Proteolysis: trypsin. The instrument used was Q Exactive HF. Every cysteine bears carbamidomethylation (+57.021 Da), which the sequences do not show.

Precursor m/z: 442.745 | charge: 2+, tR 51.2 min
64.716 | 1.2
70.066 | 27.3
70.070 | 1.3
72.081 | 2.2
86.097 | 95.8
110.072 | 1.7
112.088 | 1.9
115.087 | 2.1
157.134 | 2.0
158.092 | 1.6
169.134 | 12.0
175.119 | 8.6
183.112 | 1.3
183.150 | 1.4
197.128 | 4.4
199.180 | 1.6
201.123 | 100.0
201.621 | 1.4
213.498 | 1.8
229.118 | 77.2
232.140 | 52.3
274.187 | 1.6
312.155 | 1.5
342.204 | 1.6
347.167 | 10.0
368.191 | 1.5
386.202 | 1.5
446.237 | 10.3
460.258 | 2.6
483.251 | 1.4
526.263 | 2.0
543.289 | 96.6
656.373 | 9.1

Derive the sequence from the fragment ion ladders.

The 2+ precursor at m/z 442.745 corresponds to a neutral mass of 883.475 Da.

Series: y; read from: C-terminus; start: water plus a proton (19.018):
y1 175.119: +156.101 = R
y2 232.140: +57.021 = G
y3 347.167: +115.027 = D
y4 446.237: +99.070 = V
y5 543.289: +97.052 = P
y6 656.373: +113.084 = L/I
Last y ion to MH+: 228.11 = possibly D + L/I, or E + V, or M + P

Here is the b series, read from the N-terminus and starting from a proton (1.007):
b2 229.118: +228.111 = possibly D + L/I, or E + V, or M + P
b3 342.204: +113.086 = L/I

Sequence with mass gaps: [gap 228.111]LPVDGR. Leu and Ile weigh the same, so both are written L.

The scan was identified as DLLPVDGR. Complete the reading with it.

- DL: calculated 228.111, observed 228.111
Peptide mass: 883.476 Da (calculated).

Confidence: firm, 99%
Matched peaks:
175.12 → y1+ +R
232.14 → y2+ +G
347.17 → y3+ +D
446.24 → y4+ +V
543.29 → y5+ +P
656.37 → y6+ +L
229.12 → b2+ +DL
342.20 → b3+ +L
158.09 → y1-NH3+
526.26 → y5-NH3+
201.12 → a2+
169.13 → PV-CO internal
197.13 → PV internal
312.16 → PVD internal
70.07 → imm P
72.08 → imm V
86.10 → imm L/I
112.09 → imm R-NH3